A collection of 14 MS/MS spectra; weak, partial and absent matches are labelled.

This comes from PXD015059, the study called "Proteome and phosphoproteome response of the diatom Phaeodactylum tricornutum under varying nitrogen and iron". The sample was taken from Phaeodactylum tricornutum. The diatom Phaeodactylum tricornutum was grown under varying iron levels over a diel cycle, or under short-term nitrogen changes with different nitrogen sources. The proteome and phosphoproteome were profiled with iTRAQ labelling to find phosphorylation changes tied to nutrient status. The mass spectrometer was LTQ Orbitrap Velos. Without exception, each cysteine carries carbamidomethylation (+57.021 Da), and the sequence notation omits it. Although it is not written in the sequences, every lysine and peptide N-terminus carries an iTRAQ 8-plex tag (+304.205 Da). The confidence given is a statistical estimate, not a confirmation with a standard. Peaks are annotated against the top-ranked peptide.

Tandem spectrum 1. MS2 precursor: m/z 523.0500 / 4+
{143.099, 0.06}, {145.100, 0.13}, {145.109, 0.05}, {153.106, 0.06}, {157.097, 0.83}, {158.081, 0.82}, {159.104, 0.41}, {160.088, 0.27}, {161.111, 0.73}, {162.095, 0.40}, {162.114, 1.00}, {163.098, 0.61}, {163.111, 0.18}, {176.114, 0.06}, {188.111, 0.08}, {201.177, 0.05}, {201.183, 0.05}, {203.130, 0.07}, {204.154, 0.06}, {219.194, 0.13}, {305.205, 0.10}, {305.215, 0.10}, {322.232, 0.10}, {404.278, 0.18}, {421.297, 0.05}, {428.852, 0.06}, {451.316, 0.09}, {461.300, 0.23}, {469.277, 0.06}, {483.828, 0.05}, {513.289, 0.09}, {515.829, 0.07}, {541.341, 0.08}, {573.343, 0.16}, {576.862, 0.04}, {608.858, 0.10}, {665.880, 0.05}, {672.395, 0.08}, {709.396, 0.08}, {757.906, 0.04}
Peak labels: no assignments
Likeliest peptide: no confident match

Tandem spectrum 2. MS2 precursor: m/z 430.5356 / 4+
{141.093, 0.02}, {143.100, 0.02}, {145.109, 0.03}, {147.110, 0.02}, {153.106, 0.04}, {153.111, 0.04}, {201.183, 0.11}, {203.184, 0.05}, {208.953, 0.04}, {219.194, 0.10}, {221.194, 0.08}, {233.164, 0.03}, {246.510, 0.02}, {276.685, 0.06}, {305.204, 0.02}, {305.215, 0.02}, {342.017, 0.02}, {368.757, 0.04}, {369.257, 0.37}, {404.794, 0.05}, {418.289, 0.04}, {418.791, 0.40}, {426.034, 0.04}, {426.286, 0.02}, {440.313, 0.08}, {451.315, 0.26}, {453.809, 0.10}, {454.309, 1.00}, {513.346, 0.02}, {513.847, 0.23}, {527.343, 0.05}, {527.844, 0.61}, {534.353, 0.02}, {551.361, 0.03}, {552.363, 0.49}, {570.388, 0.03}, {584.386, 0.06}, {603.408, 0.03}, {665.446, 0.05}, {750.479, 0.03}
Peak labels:
  451.315 y1 +K
  552.363 y2 +T
  276.685 y2^2
  665.446 y3 +I
  369.257 b1^2 +K
  418.791 b2^2 +V
  454.309 b3^2 +A
  527.844 b4^2 +F
  584.386 b5^2 +I
  534.353 y2-H2O
  426.034 prec-H2O^4
  305.215 whole tag
  426.286 prec-H2O^4 M+1
Likeliest peptide: KVAFITK (prob. 99%)

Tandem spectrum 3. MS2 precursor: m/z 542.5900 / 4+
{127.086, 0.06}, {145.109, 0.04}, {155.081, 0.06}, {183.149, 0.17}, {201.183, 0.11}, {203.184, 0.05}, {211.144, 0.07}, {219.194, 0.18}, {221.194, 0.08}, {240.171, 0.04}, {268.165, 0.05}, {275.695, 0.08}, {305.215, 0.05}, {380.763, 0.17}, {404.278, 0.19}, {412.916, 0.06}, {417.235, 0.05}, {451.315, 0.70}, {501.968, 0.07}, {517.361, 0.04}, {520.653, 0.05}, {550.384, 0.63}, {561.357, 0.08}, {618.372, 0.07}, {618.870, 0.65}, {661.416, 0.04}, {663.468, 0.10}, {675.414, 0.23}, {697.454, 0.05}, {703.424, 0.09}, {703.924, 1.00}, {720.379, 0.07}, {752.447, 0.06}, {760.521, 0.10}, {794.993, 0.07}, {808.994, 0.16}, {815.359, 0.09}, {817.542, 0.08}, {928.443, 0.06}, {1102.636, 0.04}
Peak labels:
  451.315 y1 +K
  550.384 y2 +V
  275.695 y2^2
  663.468 y3 +I
  760.521 y4 +P
  380.763 y4^2
  817.542 y5 +G
  404.278 b1 +V
  517.361 b2 +I
  561.357 b5^2 +GDK
  618.870 b6^2 +D
  675.414 b7^2 +L
  703.924 b8^2 +G
  752.447 b9^2 +P
  808.994 b10^2 +I
  127.086 GP-CO internal
  155.081 GP internal
  183.149 PI-CO internal
  211.144 PI internal
  268.165 LGP internal
  661.416 KDL internal
  720.379 GDKD internal
  305.215 whole tag
Likeliest peptide: VIGDKDLGPIVK with an M+1 precursor (prob. 99%)

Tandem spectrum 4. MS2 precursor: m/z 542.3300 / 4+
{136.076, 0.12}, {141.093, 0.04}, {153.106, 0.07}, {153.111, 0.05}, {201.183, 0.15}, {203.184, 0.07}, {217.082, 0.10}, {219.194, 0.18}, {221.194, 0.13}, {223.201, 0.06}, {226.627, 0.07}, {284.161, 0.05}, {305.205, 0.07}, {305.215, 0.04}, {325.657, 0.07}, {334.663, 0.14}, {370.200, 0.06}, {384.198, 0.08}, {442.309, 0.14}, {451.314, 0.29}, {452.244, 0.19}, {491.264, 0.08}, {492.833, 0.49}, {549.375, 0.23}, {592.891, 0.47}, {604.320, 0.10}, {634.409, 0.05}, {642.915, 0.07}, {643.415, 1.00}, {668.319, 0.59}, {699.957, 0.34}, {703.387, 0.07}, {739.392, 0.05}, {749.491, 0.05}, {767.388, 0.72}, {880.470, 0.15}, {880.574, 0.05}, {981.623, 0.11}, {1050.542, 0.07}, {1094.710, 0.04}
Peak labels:
  451.314 y1 +K
  442.309 y2^2 +K
  492.833 y3^2 +T
  549.375 y4^2 +I
  592.891 y5^2 +S
  643.415 y6^2 +T
  699.957 y7^2 +I
  749.491 y8^2 +V
  452.244 b1 +M(ox)
  668.319 b3 +TD
  767.388 b4 +V
  880.470 b5 +I
  634.409 y6-H2O^2
  604.320 b3-CH4SO
  703.387 b4-CH4SO
  1050.542 b7-H2O
  739.392 a4
  217.082 TD internal
  305.215 whole tag
Likeliest peptide: M(ox)TDVITSITKK with an M+1 precursor (prob. 99%)

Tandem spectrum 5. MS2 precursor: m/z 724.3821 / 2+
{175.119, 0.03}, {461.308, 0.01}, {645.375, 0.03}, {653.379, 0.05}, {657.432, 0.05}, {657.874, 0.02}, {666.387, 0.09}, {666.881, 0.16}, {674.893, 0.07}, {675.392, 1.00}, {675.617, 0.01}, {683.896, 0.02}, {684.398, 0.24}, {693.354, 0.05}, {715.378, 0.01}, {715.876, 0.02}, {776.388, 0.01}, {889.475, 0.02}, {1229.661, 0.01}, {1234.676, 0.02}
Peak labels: no assignments
Likeliest peptide: not identified

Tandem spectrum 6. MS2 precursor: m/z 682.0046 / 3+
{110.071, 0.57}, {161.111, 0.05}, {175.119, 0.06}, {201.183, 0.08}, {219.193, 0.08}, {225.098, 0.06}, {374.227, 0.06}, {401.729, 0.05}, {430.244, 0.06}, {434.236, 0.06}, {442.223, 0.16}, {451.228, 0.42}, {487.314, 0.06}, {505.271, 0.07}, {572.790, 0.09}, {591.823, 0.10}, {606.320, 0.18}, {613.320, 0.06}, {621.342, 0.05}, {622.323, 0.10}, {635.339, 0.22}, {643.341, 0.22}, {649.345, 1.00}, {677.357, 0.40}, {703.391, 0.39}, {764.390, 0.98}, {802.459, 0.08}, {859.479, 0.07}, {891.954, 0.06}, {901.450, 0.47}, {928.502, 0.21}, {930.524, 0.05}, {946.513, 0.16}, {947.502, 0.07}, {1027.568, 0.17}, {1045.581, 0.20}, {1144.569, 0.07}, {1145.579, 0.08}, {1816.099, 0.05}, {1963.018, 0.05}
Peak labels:
  175.119 y1 +R
  434.236 y4 +AST
  505.271 y5 +A
  606.320 y6 +T
  677.357 y7 +A
  764.390 y8 +S
  901.450 y9 +H
  451.228 y9^2
  1144.569 y12 +GSV
  572.790 y12^2
  622.323 y13^2 +V
  442.223 y9-H2O^2
  613.320 y13-H2O^2
  487.314 b2-H3PO4
  703.391 b4-H3PO4
  802.459 b5-H3PO4
  859.479 b6-H3PO4
  946.513 b7-H3PO4
  1045.581 b8-H3PO4
  591.823 b9-H3PO4^2
  635.339 b10-H3PO4^2
  649.345 prec-H3PO4^3
  225.098 HS internal
  110.071 H immonium
  947.502 b7-H3PO4 M+1
  1145.579 y12 M+1
Likeliest peptide: S(ph)LTDVGSVHSATAASTR (prob. 90%); else SLT(ph)DVGSVHSATAASTR (prob. 10%)
The peaks do not settle the modification site.

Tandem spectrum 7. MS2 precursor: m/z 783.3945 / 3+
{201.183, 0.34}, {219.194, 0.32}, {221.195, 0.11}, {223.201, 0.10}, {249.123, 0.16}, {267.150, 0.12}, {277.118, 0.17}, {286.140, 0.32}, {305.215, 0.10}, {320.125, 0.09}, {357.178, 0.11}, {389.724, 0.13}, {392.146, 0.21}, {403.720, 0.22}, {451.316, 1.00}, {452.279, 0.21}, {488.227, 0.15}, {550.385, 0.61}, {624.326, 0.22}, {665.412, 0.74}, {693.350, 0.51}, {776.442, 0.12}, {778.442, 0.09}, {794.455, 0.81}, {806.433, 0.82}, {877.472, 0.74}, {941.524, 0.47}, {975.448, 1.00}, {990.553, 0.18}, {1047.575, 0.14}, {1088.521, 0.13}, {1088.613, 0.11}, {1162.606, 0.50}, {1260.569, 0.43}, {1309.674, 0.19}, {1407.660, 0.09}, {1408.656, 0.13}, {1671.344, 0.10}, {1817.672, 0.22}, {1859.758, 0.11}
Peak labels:
  451.316 y1 +K
  550.385 y2 +V
  665.412 y3 +D
  794.455 y4 +E
  941.524 y5 +F
  452.279 b1 +F
  624.326 b3 +GD
  975.448 b6 +S(ph)IA
  1088.521 b7 +L
  1260.569 b9 +GD
  1407.660 b10 +F
  776.442 y4-H2O
  693.350 b4-H3PO4
  806.433 b5-H3PO4
  877.472 b6-H3PO4
  990.553 b7-H3PO4
  1047.575 b8-H3PO4
  1162.606 b9-H3PO4
  1309.674 b10-H3PO4
  249.123 FE-CO internal
  277.118 FE internal
  286.140 LGD internal
  320.125 GDF internal
  357.178 ALGD internal
  392.146 FED internal
  305.215 whole tag
  1408.656 b10 M+1
Likeliest peptide: FGDS(ph)IALGDFFEDVK (prob. 99%)

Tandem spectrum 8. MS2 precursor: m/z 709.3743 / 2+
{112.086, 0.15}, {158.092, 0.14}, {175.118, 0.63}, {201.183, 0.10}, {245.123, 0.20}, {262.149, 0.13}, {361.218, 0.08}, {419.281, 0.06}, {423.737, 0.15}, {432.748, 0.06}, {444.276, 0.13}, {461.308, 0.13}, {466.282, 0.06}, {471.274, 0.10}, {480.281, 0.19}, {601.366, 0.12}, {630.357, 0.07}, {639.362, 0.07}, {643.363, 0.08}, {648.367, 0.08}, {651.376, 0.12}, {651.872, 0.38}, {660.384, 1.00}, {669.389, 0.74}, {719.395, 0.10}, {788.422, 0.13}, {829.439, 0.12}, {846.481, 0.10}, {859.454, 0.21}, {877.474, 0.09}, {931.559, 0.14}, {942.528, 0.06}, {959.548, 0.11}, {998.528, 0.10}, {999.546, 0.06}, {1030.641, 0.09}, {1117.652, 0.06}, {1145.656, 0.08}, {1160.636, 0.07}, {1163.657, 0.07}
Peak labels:
  175.118 y1 +R
  262.149 y2 +S
  361.218 y3 +V
  648.367 y6 +SSL
  719.395 y7 +A
  461.308 b1 +R
  158.092 y1-NH3
  245.123 y2-NH3
  630.357 y6-H2O
  788.422 y8-H3PO4
  859.454 y9-H3PO4
  601.366 b3-H3PO4
  846.481 b6-H3PO4
  423.737 b6-H3PO4^2
  959.548 b7-H3PO4
  480.281 b7-H3PO4^2
  1145.656 b9-H3PO4
  660.384 prec-H3PO4^2
  112.086 R-NH3 immonium
Likeliest peptide: RAS(ph)ASSLVSR (prob. 80%); else RASASS(ph)LVSR (prob. 15%); else RASAS(ph)SLVSR (prob. 5%)
The peaks do not settle the modification site.

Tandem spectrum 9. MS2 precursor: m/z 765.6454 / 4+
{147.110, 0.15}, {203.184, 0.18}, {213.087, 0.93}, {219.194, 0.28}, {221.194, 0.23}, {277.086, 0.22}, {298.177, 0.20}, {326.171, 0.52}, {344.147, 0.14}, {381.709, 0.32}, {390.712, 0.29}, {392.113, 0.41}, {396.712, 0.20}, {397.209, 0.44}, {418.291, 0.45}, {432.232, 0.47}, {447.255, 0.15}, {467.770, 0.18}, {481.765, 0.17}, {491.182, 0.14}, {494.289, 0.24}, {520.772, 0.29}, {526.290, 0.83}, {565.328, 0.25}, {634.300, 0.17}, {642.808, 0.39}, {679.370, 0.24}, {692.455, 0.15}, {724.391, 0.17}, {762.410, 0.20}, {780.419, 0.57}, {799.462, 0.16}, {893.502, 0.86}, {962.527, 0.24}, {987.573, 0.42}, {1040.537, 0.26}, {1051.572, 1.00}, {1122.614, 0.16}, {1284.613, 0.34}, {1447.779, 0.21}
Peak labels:
  692.455 y4
  1051.572 y7 +PM(ox)D
  526.290 y7^2
  1122.614 y8 +A
  1447.779 y11 +PDI
  724.391 y11^2
  418.291 b1 +I
  565.328 b2 +M(ox)
  679.370 b3 +N
  780.419 b4 +T
  893.502 b5 +I
  1040.537 b6 +M(ox)
  1284.613 b8 +ED
  987.573 y7-CH4SO
  494.289 y7-CH4SO^2
  762.410 b4-H2O
  213.087 PD internal
  277.086 M(ox)E internal
  326.171 EVP internal
  344.147 EDV internal
  392.113 M(ox)ED internal
  397.209 PDIA internal
  491.182 M(ox)EDV internal
  962.527 PM(ox)DKAV internal
Likeliest peptide: IM(ox)NTIM(ox)EDVEVPDIAPM(ox)DKAVA with an M+1 precursor (prob. 85%); else IM(ox)NTIM(ox)EDVEVPDIAP(ox)MDKAVA with an M+1 precursor (prob. 10%)
The peaks do not settle the modification site.

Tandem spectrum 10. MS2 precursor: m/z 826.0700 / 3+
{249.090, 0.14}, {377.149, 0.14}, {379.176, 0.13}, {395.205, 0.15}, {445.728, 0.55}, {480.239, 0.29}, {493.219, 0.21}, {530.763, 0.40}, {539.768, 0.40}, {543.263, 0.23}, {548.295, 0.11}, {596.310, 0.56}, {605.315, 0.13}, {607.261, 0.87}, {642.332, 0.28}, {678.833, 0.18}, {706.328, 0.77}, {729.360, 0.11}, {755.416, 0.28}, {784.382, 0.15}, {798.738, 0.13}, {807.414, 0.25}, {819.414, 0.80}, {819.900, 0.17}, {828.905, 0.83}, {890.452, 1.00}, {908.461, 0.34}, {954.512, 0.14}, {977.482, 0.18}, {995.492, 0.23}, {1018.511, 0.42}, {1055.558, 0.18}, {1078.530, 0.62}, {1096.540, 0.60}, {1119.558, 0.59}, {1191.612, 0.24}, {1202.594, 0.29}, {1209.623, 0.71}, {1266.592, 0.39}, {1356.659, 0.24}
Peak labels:
  379.176 y3 +GM(ox)R
  493.219 y4 +N
  607.261 y5 +N
  706.328 y6 +V
  819.414 y7 +L
  890.452 y8 +A
  445.728 y8^2
  1018.511 y9 +Q
  1119.558 y10 +T
  1266.592 y11 +M(ox)
  784.382 y14^2 +STI
  548.295 b3 +AGD
  605.315 b4 +G
  807.414 b6 +TT
  908.461 b7 +T
  995.492 b8 +S
  1096.540 b9 +T
  1209.623 b10 +I
  1356.659 b11 +M(ox)
  543.263 y5-CH4SO
  642.332 y6-CH4SO
  755.416 y7-CH4SO
  954.512 y9-CH4SO
  1055.558 y10-CH4SO
  1202.594 y11-CH4SO
  977.482 b8-H2O
  1078.530 b9-H2O
  1191.612 b10-H2O
  249.090 M(ox)T internal
  377.149 M(ox)TQ internal
Likeliest peptide: AGDGTTTSTIM(ox)TQALVNNGM(ox)R with an M+1 precursor (prob. 99%)

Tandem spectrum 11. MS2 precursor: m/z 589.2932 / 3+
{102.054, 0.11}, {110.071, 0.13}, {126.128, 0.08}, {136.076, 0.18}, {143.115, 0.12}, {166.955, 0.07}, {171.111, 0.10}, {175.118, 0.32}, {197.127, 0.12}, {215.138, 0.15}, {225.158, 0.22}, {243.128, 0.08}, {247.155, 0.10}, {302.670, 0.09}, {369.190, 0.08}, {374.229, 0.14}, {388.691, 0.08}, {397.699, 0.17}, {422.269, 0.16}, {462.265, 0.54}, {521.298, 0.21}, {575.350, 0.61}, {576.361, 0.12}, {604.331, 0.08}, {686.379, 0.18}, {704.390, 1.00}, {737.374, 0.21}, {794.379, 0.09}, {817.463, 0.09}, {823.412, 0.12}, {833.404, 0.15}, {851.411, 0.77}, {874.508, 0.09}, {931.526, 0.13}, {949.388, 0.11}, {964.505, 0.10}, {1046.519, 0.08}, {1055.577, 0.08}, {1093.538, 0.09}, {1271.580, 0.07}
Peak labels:
  175.118 y1 +R
  462.265 y4 +STV
  575.350 y5 +L
  704.390 y6 +E
  817.463 y7 +I
  874.508 y8 +G
  931.526 y9 +G
  1046.519 y10 +D
  949.388 b6
  686.379 y6-H2O
  521.298 b2-H3PO4
  737.374 b4-H3PO4
  794.379 b5-H3PO4
  851.411 b6-H3PO4
  964.505 b7-H3PO4
  1093.538 b8-H3PO4
  143.115 GI-CO internal
  171.111 GI internal
  102.054 E immonium
  576.361 y5 M+1
Likeliest peptide: S(ph)FTDGGIELSTVR (prob. 98%)

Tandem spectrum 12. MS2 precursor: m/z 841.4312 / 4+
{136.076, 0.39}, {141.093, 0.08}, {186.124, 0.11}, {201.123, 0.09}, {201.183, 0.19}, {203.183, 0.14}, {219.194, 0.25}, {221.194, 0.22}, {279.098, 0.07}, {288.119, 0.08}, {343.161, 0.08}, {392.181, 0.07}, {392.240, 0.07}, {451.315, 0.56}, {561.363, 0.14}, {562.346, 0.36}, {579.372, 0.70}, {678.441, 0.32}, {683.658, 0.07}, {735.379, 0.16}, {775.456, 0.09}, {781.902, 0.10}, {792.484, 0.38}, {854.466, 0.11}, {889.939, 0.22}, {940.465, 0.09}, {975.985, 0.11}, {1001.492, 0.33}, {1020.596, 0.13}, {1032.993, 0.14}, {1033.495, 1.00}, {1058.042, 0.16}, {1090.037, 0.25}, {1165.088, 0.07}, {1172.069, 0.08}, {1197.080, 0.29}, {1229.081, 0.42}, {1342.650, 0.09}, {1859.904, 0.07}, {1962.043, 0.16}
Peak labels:
  451.315 y1 +K
  579.372 y2 +Q
  678.441 y3 +V
  792.484 y4 +N
  1020.596 y6 +DL
  392.240 b1 +S
  735.379 b4 +IDD
  781.902 b8^2
  889.939 b10^2 +SE
  940.465 b11^2 +T
  975.985 b12^2 +A
  1033.495 b13^2 +D
  1090.037 b14^2 +L
  1229.081 b16^2 +YD
  1342.650 b18^2 +LN
  561.363 y2-H2O
  562.346 y2-NH3
  775.456 y4-NH3
  279.098 YD internal
  288.119 TAD internal
  343.161 DLN internal
  392.181 DLY internal
  136.076 Y immonium
Likeliest peptide: SIDDM(ox)M(ox)KTSETADLYDLNVQK with an M+1 precursor (prob. 99%)

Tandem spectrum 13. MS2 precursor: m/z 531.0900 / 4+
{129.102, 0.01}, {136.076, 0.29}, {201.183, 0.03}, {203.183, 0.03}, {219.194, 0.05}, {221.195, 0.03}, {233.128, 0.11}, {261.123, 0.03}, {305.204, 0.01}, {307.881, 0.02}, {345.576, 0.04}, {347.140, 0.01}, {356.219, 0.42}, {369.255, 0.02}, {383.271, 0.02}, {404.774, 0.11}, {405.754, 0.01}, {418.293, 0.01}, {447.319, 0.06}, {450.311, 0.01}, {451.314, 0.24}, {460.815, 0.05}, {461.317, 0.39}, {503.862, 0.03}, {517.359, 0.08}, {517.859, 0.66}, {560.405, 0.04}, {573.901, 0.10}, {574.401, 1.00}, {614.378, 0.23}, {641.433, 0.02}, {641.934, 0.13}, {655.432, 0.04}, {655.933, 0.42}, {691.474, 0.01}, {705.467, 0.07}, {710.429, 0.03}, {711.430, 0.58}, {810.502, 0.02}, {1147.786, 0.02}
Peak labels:
  451.314 y1 +K
  614.378 y2 +Y
  711.430 y3 +P
  356.219 y3^2
  810.502 y4 +V
  405.754 y4^2
  369.255 b1^2 +K
  404.774 b2^2 +A
  461.317 b3^2 +I
  517.859 b4^2 +I
  1147.786 b5 +L
  574.401 b5^2
  655.933 b6^2 +Y
  705.467 b7^2 +V
  233.128 PY-CO internal
  261.123 PY internal
  136.076 Y immonium
Likeliest peptide: KAIILYVPYK with an M+1 precursor (prob. 99%)

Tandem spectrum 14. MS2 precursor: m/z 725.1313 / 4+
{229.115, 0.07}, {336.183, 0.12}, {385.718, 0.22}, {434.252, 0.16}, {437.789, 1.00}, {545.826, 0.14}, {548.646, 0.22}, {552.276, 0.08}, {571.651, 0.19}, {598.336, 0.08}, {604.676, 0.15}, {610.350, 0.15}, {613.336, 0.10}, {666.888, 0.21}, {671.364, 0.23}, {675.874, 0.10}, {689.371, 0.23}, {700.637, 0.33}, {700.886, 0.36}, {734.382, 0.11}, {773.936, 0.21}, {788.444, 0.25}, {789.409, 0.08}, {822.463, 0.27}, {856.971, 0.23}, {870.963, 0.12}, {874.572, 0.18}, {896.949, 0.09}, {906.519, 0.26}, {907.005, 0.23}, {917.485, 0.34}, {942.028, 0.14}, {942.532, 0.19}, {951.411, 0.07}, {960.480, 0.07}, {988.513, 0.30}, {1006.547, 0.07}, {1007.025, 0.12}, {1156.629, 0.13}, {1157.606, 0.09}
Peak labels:
  874.572 y5
  437.789 y5^2
  545.826 y7^2 +TD
  610.350 y8^2 +E
  666.888 y9^2 +L
  773.936 y11^2 +VD
  822.463 y12^2 +P
  548.646 y12^3
  434.252 b1 +E
  689.371 b4 +GPT
  788.444 b5 +V
  917.485 b6 +E
  988.513 b7 +A
  856.971 y13-H3PO4^2
  896.949 y13-H2O^2
  942.028 y15-H3PO4^2
  1006.547 y16-H3PO4^2
  671.364 b4-H2O
  700.637 prec-H3PO4^4
  229.115 VE internal
  700.886 prec-H3PO4^4 M+1
  942.532 y15-H3PO4^2 M+1
Likeliest peptide: EGPTVEAVS(ph)PVDLETDPAVKR (prob. 99%)